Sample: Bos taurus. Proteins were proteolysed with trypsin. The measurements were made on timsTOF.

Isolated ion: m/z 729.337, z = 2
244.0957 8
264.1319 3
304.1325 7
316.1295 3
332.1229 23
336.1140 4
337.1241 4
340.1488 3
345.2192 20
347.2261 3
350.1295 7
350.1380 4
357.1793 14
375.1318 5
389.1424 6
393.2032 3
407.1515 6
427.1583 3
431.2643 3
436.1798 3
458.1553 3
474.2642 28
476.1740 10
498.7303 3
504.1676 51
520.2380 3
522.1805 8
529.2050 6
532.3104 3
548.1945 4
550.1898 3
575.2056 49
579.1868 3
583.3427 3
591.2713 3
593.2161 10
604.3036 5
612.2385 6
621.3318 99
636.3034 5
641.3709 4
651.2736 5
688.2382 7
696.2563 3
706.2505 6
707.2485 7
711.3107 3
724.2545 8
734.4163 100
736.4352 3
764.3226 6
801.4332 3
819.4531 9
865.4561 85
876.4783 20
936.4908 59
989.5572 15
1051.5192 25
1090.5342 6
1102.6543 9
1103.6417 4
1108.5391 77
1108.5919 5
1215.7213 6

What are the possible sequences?
1. EGYGDAMLFEGLR: very high, 99%

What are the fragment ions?
734.4163 = y6, 621.3318 = y5, 865.4561 = y7, 1108.5391 = y10, 936.4908 = y8, 504.1676 = b5-H2O, 575.2056 = b6-H2O, 474.2642 = y4, 1051.5192 = y9, 332.1229 = b3-H2O, 345.2192 = y3, 593.2161 = b6, 724.2545 = b7, 522.1805 = b5, 350.1295 = b3, 389.1424 = b4-H2O, 407.1515 = b4, 1090.5342 = y10-H2O, 706.2505 = b7-H2O, 636.3034 = y11++, 375.1318 = internal-GDAM, 604.3036 = y5-NH3

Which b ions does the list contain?
b3, b4, b5, b6 and b7.

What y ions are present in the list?
y3, y4, y5, y6, y7, y8, y9, y10 and y11.

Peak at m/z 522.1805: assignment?
m/z: 522.1805 | Ion: b5 | Description: the first 5 residues (EGYGD), charge 1+

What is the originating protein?
Protein-arginine deiminase (PADI6, A0AAA9TGP5), residues 514 to 526.